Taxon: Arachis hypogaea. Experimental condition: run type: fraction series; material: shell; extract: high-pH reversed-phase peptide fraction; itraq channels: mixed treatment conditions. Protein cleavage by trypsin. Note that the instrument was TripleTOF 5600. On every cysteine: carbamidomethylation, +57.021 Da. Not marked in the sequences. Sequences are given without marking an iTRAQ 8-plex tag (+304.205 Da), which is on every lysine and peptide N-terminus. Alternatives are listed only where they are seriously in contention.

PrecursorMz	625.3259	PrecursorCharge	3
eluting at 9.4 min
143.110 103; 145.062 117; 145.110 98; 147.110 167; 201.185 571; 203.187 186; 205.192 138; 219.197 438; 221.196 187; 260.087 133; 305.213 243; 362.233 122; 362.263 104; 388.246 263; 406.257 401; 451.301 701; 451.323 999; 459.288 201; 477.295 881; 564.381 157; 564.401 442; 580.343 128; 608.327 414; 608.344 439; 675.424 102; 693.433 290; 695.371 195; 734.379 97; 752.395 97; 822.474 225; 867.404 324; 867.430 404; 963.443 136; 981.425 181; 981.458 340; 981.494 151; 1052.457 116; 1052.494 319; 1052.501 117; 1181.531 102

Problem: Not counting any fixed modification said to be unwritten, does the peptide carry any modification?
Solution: No, none to report.

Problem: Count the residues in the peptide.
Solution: The peptide is 12 residues long.

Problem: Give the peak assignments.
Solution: 451.32 y1, 564.40 y2, 693.43 y3, 822.47 y4, 406.26 b1, 477.30 b2, 608.34 b3, 695.37 b4, 752.40 b5, 867.43 b6, 981.46 b7, 1052.50 b8, 1181.53 b9, 675.42 y3-H2O, 459.29 b2-H2O, 734.38 b5-H2O, 963.44 b7-H2O, 580.34 a3, 260.09 int SGD, 305.21 cleaved tag

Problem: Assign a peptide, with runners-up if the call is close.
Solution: TAMSGDNAEEIK
Probability correct: 0.99

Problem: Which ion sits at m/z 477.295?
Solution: That's b2 at m/z 477.295, in other words the first 2 residues (TA), charge 1+.

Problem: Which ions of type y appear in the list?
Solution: y1, y2, y3 and y4.